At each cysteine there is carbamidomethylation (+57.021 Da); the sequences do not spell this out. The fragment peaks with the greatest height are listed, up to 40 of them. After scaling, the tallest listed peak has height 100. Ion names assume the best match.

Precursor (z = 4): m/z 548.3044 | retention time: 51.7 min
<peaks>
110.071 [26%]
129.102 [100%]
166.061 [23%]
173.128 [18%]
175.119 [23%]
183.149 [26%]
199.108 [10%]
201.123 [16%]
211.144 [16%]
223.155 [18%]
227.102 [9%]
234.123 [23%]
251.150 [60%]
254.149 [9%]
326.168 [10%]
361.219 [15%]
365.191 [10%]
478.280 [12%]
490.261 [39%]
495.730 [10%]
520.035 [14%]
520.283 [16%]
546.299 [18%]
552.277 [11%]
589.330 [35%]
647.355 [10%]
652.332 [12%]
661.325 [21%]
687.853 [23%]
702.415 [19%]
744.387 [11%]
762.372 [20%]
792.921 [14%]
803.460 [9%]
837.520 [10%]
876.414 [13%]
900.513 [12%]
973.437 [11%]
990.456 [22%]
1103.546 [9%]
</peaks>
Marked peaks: y1 +R = 175.119; y4 +NKE = 546.299; y5 +D = 661.325; y6 +T = 762.372; y7 +N = 876.414; y8 +N = 990.456; y8^2+ = 495.730; y9 +L = 1103.546; y9^2+ = 552.277; y11^2+ +SL = 652.332; y12^2+ +A = 687.853; y13^2+ +L = 744.387; y14^2+ +P = 792.921; y18^3+ = 647.355; y19^4+ +H = 520.035; b2 +LH = 251.150; b4 +GG = 365.191; b5 +L = 478.280; y8-17 = 973.437; a2 = 223.155; internal SL-28 = 173.128; internal PL-28 = 183.149; internal SL = 201.123; internal PL = 211.144; immonium H = 110.071; y19^4+ isotope = 520.283
Sequence: LHGGLKPLASLLNNTDNKER
Estimated confidence: 99%
Modifications: none; Elemental formula: C94H160N30O30; Error: -1.4 ppm; Matched intensity: 59%; From protein: Outer dynein arm-docking complex subunit 2 (ODAD2, Q5T2S8); Taxon: Homo sapiens; Precursor neutral mass: 2189.188 Da; Stretches of unproven order: S10-L11, N17-E19

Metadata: Material from Homo sapiens was analysed. Experimental condition: material: ejaculated spermatozoa. The protease used was trypsin. Fragmentation was carried out by HCD.